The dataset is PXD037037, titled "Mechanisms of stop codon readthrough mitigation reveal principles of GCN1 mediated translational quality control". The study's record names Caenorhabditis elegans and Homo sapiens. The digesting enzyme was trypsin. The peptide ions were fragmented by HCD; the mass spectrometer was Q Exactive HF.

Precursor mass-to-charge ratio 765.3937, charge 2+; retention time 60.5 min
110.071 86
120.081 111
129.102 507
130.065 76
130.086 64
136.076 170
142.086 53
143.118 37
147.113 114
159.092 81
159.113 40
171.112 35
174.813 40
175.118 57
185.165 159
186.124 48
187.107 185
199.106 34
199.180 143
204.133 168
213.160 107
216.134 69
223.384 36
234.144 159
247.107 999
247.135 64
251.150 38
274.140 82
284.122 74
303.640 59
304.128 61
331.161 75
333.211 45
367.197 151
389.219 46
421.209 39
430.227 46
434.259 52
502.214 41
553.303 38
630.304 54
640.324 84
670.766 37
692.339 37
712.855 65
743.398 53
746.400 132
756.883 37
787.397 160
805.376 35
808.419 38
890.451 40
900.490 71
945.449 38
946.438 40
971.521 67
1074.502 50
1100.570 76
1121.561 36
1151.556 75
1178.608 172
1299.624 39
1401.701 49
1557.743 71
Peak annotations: 147.113 is y1, 204.133 is y2, 367.197 is y3, 553.303 is y4, 640.324 is y5, 787.397 is y6, 900.490 is y7, 971.521 is y8, 1100.570 is y9, 1401.701 is y12, 216.134 is b2, 331.161 is b3, 430.227 is b4, 630.304 is b6, 743.398 is b7, 890.451 is b8, 692.339 is b12++, 129.102 is y1-H2O, 130.086 is y1-NH3, 186.124 is y2-H2O, 187.107 is y2-NH3, 199.106 is b2-NH3, 756.883 is precursor-NH3++, 421.209 is int(FSK[+58.0055]), 120.081 is imm(F), 136.076 is imm(Y)
ID: KSDVEAIFSK[+58.0055]YGK
P(correct): 0.75
Also possible: anything else [0.25]
Observed mass: 1528.773 Da